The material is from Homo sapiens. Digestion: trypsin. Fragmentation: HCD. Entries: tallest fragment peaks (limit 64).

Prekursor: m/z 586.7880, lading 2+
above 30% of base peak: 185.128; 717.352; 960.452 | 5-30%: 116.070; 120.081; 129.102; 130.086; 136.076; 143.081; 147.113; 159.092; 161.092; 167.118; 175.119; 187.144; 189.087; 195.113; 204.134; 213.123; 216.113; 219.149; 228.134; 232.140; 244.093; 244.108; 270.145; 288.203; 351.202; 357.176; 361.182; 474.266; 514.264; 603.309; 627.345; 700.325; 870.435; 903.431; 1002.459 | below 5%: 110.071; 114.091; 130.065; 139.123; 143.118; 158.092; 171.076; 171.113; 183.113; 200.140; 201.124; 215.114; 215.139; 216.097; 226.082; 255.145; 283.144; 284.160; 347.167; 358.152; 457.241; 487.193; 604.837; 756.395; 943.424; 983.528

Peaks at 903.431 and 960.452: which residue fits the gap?
The spacing of 57.021 matches glycine (G), whose residue mass is 57.021.

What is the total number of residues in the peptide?
The peptide has 10 residues.

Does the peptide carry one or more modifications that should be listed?
Yes (acetylation on the N-terminus).

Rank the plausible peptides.
[+42.0106]-AVGWNELEGR
Posterior probability: 99%

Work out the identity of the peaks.
158.09 -> y1-NH3, 159.09 -> imm W, 175.12 -> y1, 185.13 -> a2, 195.11 -> b2-H2O, 213.12 -> b2, 215.11 -> y2-NH3, 216.10 -> internal-NE-CO, 216.11 -> internal-GW-CO, 226.08 -> internal-NE-H2O, 232.14 -> y2, 244.09 -> internal-NE, 244.11 -> internal-GW, 270.15 -> b3, 357.18 -> internal-NEL, 358.15 -> internal-GWN, 361.18 -> y3, 457.24 -> y4-NH3, 474.27 -> y4, 487.19 -> internal-GWNE, 603.31 -> y5, 700.33 -> y6-NH3, 717.35 -> y6, 903.43 -> y7, 943.42 -> y8-NH3, 960.45 -> y8

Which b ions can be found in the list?
b2 and b3.

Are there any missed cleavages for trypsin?
No.